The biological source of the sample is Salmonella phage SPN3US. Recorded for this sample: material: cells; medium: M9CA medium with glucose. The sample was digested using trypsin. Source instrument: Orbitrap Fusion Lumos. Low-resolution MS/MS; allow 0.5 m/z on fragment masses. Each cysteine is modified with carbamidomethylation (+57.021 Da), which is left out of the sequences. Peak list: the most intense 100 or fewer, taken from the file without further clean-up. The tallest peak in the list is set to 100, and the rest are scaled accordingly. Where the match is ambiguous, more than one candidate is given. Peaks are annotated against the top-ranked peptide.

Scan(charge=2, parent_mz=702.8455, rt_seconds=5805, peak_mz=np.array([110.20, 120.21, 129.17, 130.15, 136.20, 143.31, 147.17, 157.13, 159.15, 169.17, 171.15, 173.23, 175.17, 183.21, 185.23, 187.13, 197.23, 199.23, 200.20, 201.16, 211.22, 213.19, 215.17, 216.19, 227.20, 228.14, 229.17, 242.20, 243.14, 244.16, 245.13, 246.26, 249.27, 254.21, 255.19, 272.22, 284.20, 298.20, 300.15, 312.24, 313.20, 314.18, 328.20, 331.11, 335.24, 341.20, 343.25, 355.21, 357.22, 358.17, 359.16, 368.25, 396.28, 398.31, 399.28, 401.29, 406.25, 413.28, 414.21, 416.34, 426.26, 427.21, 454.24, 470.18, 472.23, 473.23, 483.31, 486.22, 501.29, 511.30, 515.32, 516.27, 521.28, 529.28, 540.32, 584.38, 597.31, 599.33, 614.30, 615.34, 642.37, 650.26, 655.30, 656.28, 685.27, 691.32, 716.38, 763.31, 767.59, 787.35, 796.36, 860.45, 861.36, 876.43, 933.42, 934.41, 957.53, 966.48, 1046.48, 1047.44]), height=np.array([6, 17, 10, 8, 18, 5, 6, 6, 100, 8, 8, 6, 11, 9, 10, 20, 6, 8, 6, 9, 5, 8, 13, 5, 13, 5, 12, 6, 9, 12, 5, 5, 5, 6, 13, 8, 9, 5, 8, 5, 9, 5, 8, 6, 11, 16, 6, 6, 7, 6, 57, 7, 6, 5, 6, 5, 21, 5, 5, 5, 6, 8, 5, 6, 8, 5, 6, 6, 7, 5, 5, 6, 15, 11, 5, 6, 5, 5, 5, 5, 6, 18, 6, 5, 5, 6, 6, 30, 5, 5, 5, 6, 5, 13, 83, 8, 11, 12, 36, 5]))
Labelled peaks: 147.17 y1 +K, 335.24 y3 +GM, 406.25 y4 +A, 521.28 y5 +D, 650.26 y6 +E, 763.31 y7 +L, 876.43 y8 +L, 933.42 y9 +G, 1046.48 y10 +L, 359.16 b3 +DGW, 472.23 b4 +L, 529.28 b5 +G, 642.37 b6 +L, 129.17 y1-H2O, 341.20 b3-H2O, 454.24 b4-H2O, 511.30 b5-H2O, 331.11 a3, 501.29 a5, 614.30 a6, 159.15 immonium W, 934.41 y9 13C, 1047.44 y10 13C
Best candidate: DGWLGLLEDAGMK
P(correct): 99%
Formula: C62H97N15O20S
Mass error: +0.7 ppm
Intensity explained: 46%
Bond coverage: 9 of 12
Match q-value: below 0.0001
Observed mass: 1403.676 Da